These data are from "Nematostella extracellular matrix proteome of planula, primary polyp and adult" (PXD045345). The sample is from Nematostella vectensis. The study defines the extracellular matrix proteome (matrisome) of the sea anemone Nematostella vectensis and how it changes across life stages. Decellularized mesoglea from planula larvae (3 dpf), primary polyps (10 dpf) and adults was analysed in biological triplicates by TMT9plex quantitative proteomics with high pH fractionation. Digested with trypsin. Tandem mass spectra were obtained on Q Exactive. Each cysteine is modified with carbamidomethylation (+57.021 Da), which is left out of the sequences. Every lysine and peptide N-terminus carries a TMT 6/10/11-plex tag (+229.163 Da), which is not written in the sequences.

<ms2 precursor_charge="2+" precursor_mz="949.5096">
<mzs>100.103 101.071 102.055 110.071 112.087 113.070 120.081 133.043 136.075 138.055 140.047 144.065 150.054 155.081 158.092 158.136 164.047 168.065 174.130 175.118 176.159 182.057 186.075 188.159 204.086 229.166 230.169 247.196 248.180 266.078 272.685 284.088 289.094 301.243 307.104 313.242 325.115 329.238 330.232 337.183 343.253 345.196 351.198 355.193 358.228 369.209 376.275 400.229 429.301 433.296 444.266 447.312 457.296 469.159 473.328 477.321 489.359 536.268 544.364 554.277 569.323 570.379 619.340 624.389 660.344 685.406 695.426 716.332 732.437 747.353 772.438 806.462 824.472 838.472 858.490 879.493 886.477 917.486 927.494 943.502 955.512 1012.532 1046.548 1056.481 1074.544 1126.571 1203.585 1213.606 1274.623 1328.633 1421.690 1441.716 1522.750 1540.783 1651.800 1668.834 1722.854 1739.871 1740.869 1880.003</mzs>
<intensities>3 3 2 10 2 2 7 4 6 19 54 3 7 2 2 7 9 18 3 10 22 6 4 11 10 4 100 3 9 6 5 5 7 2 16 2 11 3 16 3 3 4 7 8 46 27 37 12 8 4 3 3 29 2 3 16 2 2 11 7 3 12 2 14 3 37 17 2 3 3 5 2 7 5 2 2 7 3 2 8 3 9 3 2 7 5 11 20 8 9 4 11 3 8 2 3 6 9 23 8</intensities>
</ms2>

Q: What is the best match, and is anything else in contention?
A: QVLDSNGMEAFTK [99%]

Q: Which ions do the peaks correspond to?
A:
* 101.071 = imm(Q)
* 102.055 = imm(E)
* 120.081 = imm(F)
* 230.169 = intact tag
* 330.232 = a1
* 358.228 = b1
* 376.275 = y1
* 429.301 = a2
* 457.296 = b2
* 477.321 = y2
* 570.379 = b3
* 624.389 = y3
* 685.406 = b4
* 695.426 = y4
* 772.438 = b5
* 806.462 = y5-H2O
* 824.472 = y5
* 858.490 = a6
* 886.477 = b6
* 943.502 = b7
* 955.512 = y6
* 1012.532 = y7
* 1046.548 = a8
* 1074.544 = b8
* 1126.571 = y8
* 1203.585 = b9
* 1213.606 = y9
* 1274.623 = b10
* 1328.633 = y10
* 1421.690 = b11
* 1441.716 = y11
* 1522.750 = b12
* 1540.783 = y12

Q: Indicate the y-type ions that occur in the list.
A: y1, y2, y3, y4, y5, y6, y7, y8, y9, y10, y11 and y12.